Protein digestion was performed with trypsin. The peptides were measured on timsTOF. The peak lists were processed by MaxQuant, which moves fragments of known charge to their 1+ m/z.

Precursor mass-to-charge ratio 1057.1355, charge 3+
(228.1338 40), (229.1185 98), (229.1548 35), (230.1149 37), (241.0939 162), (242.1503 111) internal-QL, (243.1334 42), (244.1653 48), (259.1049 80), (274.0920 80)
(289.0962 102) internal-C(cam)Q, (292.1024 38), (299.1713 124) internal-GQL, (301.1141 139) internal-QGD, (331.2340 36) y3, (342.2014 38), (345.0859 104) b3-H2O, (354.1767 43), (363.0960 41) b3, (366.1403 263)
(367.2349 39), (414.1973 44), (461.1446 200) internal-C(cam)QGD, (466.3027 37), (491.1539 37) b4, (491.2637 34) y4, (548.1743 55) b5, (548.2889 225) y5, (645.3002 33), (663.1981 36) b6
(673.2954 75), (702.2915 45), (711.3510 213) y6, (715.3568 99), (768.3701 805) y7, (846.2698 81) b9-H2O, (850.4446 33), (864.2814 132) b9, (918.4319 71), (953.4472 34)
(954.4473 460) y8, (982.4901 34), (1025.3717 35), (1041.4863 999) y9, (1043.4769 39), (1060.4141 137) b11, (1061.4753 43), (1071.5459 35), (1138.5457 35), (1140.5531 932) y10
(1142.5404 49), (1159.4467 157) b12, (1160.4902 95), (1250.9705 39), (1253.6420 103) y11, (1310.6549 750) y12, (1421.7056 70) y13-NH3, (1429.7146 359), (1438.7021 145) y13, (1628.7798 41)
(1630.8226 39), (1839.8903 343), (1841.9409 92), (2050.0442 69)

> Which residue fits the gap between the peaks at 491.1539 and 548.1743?
Taking the difference yields 57.0204, in agreement with glycine (G), residue mass 57.0215.

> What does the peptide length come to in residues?
It contains 30 residues.

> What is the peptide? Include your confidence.
DSC(cam)QGDSGGPVVC(cam)NGQLQGIVSWGYGC(cam)ALK [0.90]

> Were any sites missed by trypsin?
None were missed.

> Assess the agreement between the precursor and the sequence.
Computed m/z 1057.1427, giving -6.8 ppm error.

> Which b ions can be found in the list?
b3, b4, b5, b6, b9, b11 and b12.

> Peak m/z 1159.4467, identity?
m/z: 1159.4467 | Ion: b12 | Description: the first 12 residues (DSCQGDSGGPVV), charge 1+